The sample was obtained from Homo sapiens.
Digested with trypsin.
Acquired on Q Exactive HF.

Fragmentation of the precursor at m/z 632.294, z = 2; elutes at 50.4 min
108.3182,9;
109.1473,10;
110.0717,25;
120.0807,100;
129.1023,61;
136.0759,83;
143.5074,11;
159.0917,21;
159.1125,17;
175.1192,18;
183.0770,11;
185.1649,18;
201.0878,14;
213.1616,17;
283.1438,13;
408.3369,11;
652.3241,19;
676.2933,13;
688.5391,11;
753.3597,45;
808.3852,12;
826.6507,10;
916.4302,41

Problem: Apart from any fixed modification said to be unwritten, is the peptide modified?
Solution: No, none.

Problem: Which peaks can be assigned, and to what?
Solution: immonium F (120.0807) | immonium Y (136.0759) | immonium W (159.0917) | y1 (175.1192) | b2-18 (183.0770) | b2 (201.0878) | y4 (652.3241) | y5 (753.3597) | y6 (916.4302)

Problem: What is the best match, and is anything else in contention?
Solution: EAFYTWQYR, secure, 99%

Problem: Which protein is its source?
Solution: WD repeat-containing protein 35 (WDR35, Q9P2L0), residues 447 to 455.

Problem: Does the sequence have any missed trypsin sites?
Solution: None were missed.

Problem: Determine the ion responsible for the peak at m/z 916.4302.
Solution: The m/z 916.4302 peak is y6, meaning the last 6 residues (YTWQYR), charge 1+.

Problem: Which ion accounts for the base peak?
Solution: At m/z 120.0807: immonium F, corresponding to the immonium ion of phenylalanine.